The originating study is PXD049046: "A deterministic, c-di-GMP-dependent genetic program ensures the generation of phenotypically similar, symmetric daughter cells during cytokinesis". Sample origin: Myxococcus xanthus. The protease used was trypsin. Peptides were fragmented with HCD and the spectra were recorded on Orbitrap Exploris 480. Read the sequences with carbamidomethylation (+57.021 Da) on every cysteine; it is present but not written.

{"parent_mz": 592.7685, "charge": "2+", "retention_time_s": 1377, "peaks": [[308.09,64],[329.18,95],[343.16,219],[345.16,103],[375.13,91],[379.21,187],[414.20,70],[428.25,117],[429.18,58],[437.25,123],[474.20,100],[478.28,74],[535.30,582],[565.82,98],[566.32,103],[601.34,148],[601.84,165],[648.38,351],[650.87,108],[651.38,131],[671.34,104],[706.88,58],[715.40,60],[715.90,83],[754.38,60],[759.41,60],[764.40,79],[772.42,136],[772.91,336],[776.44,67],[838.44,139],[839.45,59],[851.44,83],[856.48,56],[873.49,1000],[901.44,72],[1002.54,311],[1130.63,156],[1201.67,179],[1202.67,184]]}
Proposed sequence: DMSPLYEMAK
How sure: possible, 60%
Ion assignments:
754.38  y6
851.44  y7
Another precursor seems to contribute: VMNEVAKEPQLGVFGR/3 at m/z 591.98, with b3 345.16, y3 379.21, b4 474.20, y5 535.30, y6 648.38, y7 776.44, y8 873.49, b8 901.44, y9 1002.54, y10 1130.63, y11 1201.67